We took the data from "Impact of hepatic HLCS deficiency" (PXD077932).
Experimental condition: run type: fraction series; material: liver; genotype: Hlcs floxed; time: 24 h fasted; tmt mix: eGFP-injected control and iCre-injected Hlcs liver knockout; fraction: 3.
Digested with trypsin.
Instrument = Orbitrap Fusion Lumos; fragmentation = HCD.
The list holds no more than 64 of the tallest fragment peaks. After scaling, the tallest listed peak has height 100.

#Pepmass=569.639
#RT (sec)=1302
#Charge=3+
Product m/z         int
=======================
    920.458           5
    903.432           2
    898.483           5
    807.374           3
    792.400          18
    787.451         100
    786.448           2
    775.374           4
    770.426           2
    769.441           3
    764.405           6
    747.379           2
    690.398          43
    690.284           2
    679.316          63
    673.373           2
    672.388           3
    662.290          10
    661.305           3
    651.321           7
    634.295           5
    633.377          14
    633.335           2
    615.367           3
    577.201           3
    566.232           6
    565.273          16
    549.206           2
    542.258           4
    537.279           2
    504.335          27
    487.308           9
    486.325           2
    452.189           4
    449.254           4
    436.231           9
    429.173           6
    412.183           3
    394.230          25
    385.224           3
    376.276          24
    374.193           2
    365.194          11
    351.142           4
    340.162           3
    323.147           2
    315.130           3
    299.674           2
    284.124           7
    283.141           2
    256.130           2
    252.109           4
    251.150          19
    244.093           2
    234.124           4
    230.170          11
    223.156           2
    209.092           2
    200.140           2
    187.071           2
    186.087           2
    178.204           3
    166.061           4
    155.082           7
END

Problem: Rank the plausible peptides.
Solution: IHNAENIQPGEQK(tmt), high, 99%

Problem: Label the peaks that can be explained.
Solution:
376.276 y1+
504.335 y2+
633.377 y3+
690.398 y4+
787.451 y5+
394.230 y5++
251.150 b2+
365.194 b3+
436.231 b4+
565.273 b5+
283.141 b5++
679.316 b6+
340.162 b6++
792.400 b7+
920.458 b8+
486.325 y2-H2O+
487.308 y2-NH3+
615.367 y3-H2O+
672.388 y4-H2O+
673.373 y4-NH3+
769.441 y5-H2O+
770.426 y5-NH3+
385.224 y5-H2O++
898.483 y6-NH3+
449.254 y6-H2O++
661.305 b6-H2O+
662.290 b6-NH3+
775.374 b7-NH3+
903.432 b8-NH3+
223.156 a2+
537.279 a5+
651.321 a6+
764.405 a7+
155.082 internal-PG
186.087 internal-NA
187.071 internal-GE
244.093 internal-EN
252.109 internal-HN
284.124 internal-PGE
315.130 internal-NAE
323.147 internal-HNA
412.183 internal-QPGE
429.173 internal-NAEN
452.189 internal-HNAE
230.170 cleaved tag

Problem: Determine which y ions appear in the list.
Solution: y1, y2, y3, y4 and y5.

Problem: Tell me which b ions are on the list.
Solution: b2, b3, b4, b5, b6, b7 and b8.

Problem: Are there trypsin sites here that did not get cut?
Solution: No missed cleavages.